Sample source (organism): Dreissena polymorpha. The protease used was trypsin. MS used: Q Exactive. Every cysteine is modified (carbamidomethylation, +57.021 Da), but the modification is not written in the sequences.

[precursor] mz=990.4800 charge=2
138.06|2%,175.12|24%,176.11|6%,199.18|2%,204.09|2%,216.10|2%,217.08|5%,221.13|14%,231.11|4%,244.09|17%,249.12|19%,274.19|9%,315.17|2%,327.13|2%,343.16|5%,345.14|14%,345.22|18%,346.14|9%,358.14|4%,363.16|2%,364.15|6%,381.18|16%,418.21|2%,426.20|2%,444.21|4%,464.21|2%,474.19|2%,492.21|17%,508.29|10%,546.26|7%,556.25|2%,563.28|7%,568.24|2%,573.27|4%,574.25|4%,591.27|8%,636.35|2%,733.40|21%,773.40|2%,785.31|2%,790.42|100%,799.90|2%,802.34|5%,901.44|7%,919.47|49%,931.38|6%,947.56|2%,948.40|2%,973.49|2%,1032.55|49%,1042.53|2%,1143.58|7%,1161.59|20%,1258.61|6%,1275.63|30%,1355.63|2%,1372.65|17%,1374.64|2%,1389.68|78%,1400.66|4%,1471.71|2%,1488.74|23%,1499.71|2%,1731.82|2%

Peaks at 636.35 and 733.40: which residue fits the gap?
That is a gap of 97.05, so it matches proline (P) (residue mass 97.05).

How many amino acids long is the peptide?
17 residues in total.

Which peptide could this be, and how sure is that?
{"FTDQVNNELEGPQYAVR": 0.99}

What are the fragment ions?
175.12: y1; 274.19: y2; 345.22: y3; 508.29: y4; 636.35: y5; 733.40: y6; 790.42: y7; 919.47: y8; 1032.55: y9; 1161.59: y10; 1275.63: y11; 1389.68: y12; 1488.74: y13; 1731.82: y15; 249.12: b2; 364.15: b3; 492.21: b4; 591.27: b5; 948.40: b8; 773.40: y7-NH3; 901.44: y8-H2O; 1143.58: y10-H2O; 1258.61: y11-NH3; 1372.65: y12-NH3; 1471.71: y13-NH3; 799.90: y14-H2O^2; 231.11: b2-H2O; 346.14: b3-H2O; 474.19: b4-H2O; 573.27: b5-H2O; 574.25: b5-NH3; 802.34: b7-NH3; 931.38: b8-NH3; 221.13: a2; 464.21: a4; 563.28: a5; 216.10: int DQ-CO; 217.08: int TD; 244.09: int DQ; 327.13: int TDQ-H2O; 343.16: int DQV; 345.14: int TDQ; 358.14: int NNE; 363.16: int QYA; 444.21: int TDQV

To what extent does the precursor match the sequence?
Expected m/z 990.4765; deviation +3.5 ppm.

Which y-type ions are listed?
y1, y2, y3, y4, y5, y6, y7, y8, y9, y10, y11, y12, y13 and y15.

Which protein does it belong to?
ADP-ribosylation factor-binding protein GGA1 (DPMN_181574, A0A9D4DDT2), residues 33 to 49.

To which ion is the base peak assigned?
m/z 790.42 corresponds to y7, i.e. the last 7 residues (GPQYAVR), charge 1+.